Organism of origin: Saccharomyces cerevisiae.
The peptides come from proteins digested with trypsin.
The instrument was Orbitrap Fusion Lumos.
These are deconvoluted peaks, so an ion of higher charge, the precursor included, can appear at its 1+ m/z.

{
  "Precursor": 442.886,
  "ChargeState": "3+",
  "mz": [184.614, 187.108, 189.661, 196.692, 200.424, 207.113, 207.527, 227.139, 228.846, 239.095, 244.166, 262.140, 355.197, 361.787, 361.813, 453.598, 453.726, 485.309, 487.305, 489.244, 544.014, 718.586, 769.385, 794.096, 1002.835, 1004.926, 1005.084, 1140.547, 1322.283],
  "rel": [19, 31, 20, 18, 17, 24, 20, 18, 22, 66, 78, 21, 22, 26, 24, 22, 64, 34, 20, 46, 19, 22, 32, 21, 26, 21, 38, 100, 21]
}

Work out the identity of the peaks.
{"187.108": "b2", "262.140": "y2", "453.726": "y7 2+", "489.244": "y8 2+", "769.385": "y6", "1140.547": "y9"}

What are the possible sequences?
SVYAHQIEHDK
Conf.: 0.99

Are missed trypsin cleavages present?
Missed sites: 0.

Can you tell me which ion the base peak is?
At m/z 1140.547: y9, corresponding to the last 9 residues (YAHQIEHDK), charge 1+.